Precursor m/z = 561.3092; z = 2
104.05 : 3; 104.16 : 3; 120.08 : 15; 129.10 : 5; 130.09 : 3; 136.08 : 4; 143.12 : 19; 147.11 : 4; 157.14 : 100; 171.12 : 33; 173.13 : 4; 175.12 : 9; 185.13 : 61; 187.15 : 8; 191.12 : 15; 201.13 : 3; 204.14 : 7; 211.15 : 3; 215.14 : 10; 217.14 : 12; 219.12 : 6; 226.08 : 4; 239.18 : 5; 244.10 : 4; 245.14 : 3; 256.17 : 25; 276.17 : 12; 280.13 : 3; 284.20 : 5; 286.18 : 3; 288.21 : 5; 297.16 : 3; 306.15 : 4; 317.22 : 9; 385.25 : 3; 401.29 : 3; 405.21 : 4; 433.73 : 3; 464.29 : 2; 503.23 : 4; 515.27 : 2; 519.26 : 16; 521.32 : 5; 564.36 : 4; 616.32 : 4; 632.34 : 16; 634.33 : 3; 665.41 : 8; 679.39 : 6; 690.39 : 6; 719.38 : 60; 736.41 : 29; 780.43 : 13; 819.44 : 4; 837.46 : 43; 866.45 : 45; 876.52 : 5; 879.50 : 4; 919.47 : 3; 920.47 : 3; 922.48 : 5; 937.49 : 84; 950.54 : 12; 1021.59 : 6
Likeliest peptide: AIAFSLNETR
Chance of being right: 99%
Alternative assignments: none
Modifications: none; Formula: C49H80N14O16; Monoisotopic mass: 1120.5877 Da; Intensity explained: 61%; Backbone bonds with an ion: 8 of 9; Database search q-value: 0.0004
Ion assignments:
m/z 120.08: immonium F
m/z 157.14: a2+
m/z 173.13: int SL-CO
m/z 175.12: y1+
m/z 185.13: b2+
m/z 191.12: int AF-CO
m/z 201.13: int SL
m/z 219.12: int AF
m/z 226.08: int NE-H2O
m/z 244.10: int NE
m/z 256.17: b3+
m/z 276.17: y2+
m/z 306.15: int AFS
m/z 405.21: y3+
m/z 433.73: y7++
m/z 519.26: y4+
m/z 632.34: y5+
m/z 719.38: y6+
m/z 866.45: y7+
m/z 919.47: y8-H2O+
m/z 920.47: y8-NH3+
m/z 937.49: y8+
Probable co-eluting peptide: VAITGGTGFLGK (2+), giving y1+ 147.11, b2+ 171.12, y2+ 204.14, b3+ 284.20, y3+ 317.22, b4+ 385.25, y4+ 464.29, y5+ 521.32, y7+ 679.39, y8+ 736.41, y9+ 837.46, y10+ 950.54, y11+ 1021.59

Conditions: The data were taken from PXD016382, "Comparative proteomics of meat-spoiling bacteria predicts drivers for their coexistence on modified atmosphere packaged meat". Sample details: material: bacterial cells; medium: meat simulation medium; time: exponential growth phase. Proteins were proteolysed with trypsin. Recorded with HCD fragmentation (instrument: Q Exactive HF-X).